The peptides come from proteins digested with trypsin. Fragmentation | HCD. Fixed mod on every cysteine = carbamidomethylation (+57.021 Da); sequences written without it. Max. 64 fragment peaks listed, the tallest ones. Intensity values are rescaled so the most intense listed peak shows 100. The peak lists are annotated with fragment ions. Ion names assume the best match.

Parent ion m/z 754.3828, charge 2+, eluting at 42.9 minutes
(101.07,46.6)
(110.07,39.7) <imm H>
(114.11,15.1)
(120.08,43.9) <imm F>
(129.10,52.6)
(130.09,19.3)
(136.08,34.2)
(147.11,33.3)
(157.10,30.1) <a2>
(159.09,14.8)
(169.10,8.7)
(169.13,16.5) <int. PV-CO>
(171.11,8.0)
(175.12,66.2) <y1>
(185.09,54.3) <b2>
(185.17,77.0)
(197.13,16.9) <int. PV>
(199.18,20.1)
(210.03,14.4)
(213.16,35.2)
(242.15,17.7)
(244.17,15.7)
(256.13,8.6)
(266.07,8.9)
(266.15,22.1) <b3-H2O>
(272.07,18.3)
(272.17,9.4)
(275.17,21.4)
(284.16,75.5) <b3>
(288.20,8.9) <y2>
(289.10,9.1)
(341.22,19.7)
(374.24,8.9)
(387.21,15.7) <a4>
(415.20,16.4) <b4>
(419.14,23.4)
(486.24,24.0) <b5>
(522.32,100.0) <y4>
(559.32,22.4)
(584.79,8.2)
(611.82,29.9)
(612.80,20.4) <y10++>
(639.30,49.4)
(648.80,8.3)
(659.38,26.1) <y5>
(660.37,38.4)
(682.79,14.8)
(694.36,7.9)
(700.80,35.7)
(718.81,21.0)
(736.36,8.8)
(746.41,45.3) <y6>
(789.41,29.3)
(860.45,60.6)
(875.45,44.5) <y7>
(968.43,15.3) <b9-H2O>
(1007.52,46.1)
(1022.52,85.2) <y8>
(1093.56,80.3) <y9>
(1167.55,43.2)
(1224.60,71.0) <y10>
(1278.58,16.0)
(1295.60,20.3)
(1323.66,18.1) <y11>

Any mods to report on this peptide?
No reportable modification.

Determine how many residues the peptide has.
A total of 13 residues.

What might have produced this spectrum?
#1 SPVMAFESHPHLR, 90%

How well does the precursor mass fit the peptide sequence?
The calculated value is m/z 754.3774, and the resulting error is +7.2 ppm.

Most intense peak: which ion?
Identity of m/z 522.32: y4 - the last 4 residues (PHLR), charge 1+.

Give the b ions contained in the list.
b2, b3, b4 and b5.